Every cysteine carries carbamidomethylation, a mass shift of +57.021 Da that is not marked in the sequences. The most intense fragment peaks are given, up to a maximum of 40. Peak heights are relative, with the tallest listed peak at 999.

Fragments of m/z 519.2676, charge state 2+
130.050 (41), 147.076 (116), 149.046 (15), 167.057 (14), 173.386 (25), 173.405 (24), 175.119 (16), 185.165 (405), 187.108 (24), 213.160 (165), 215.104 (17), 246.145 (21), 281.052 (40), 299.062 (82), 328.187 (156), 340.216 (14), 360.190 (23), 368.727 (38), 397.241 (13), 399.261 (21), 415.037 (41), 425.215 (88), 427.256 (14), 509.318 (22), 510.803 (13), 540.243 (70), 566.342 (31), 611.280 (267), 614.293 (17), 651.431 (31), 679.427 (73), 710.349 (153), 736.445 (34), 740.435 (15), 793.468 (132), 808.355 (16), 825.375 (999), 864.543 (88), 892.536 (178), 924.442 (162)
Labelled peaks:
175.12  y1+
185.17  a2+
187.11  internal VD-CO
213.16  b2+
215.10  internal VD
328.19  b3+
399.26  a4+
425.22  y3+
427.26  b4+
540.24  y4+
611.28  y5+
710.35  y6+
808.36  y7-NH3+
825.38  y7+
924.44  y8+
Match: IVDVADYSR
How sure: almost certain, 99%
Modified residues: none | Chemical formula: C45H72N12O16 | Precursor mass error: +1.7 ppm | Cleavages seen: 7 of 8 | Taxon: Ferrimicrobium acidiphilum

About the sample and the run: The sample comes from Ferrimicrobium acidiphilum DSM 19497. Conditions of this sample: run type: fraction series; strain: DSM 19497; material: cells; fraction: basic reverse phase fraction 07. Digestion of the proteins employed trypsin. Instrument: Orbitrap Fusion; fragmentation: HCD.